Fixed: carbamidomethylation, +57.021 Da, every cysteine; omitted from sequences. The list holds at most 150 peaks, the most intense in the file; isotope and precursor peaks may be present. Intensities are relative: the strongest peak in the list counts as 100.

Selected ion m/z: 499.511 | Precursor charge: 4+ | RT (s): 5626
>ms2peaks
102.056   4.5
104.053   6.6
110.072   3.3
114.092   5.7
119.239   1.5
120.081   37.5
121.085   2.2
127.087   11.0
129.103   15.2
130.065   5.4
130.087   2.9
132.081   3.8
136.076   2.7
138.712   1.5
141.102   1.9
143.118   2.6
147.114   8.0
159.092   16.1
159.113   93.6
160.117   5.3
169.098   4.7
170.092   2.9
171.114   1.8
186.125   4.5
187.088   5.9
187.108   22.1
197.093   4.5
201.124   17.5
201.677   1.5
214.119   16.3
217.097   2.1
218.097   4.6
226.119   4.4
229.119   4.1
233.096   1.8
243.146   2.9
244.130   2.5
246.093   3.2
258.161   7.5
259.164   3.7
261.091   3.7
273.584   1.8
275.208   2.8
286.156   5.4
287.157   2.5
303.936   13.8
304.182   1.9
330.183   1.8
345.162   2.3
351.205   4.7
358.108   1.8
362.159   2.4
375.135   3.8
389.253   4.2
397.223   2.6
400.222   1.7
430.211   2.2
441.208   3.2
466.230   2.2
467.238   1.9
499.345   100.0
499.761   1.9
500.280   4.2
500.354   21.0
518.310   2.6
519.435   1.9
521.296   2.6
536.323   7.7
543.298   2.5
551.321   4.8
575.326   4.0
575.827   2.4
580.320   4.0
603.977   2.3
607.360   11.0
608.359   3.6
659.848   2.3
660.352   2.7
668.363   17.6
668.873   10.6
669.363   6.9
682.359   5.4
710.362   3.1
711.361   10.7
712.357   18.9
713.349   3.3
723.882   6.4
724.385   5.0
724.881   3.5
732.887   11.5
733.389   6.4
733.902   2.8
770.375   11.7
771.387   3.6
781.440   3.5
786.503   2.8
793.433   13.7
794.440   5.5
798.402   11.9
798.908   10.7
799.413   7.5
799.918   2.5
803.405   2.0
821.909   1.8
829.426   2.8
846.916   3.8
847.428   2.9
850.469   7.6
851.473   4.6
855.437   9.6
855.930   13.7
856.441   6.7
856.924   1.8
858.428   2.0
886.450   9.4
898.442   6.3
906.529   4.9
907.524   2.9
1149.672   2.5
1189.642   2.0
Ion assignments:
147.11	y1
275.21	y2
389.25	y3
536.32	y4
607.36	y5
304.18	y5(2+)
793.43	y6
397.22	y6(2+)
906.53	y7
575.33	y9(2+)
668.36	y10(2+)
732.89	y11(2+)
798.40	y12(2+)
855.44	y13(2+)
187.11	b2
400.22	b4
129.10	y1-H2O
130.09	y1-NH3
518.31	y4-H2O
659.85	y10-NH3(2+)
723.88	y11-H2O(2+)
846.92	y13-NH3(2+)
169.10	b2-H2O
159.11	a2
186.13	internal-VN-CO
214.12	internal-VN
218.10	internal-NM-CO
233.10	internal-ME-CO
243.15	internal-NK
244.13	internal-DK
246.09	internal-NM
261.09	internal-ME
345.16	internal-VNM
375.14	internal-NME
430.21	internal-WDK
543.30	internal-WDKI
102.06	imm(E)
104.05	imm(M)
120.08	imm(F)
159.09	imm(W)
121.09	imm(F) isotope
160.12	a2 isotope
575.83	y9(2+) isotope
608.36	y5 isotope
660.35	y10-NH3(2+) isotope
724.39	y11-H2O(2+) isotope
724.88	y11-H2O(2+) 2nd isotope
733.39	y11(2+) isotope
794.44	y6 isotope
798.91	y12(2+) isotope
799.41	y12(2+) 2nd isotope
799.92	y12(2+) 3rd isotope
Suggested sequence: SVVNMEWDKIWAFNKK
Posterior probability: 99%
Mods: none
Intensity explained: 50%
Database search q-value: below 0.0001
Source protein: Bifunctional glutamate/proline--tRNA ligase (Eprs1, Q8CGC7)
Protein's organism: Mus musculus
Order taken from the database: S1-V2, D8-K9
Another precursor seems to contribute: LGFMSAFVK [z=2] - b2 171.11, y5 551.32, y6 682.36, y7 829.43, y8 886.45

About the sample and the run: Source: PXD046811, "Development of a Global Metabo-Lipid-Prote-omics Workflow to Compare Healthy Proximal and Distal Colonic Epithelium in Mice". organism=Mus musculus. The peptides come from proteins digested with trypsin. Instrument used: Q Exactive HF-X. Fragmentation used: HCD.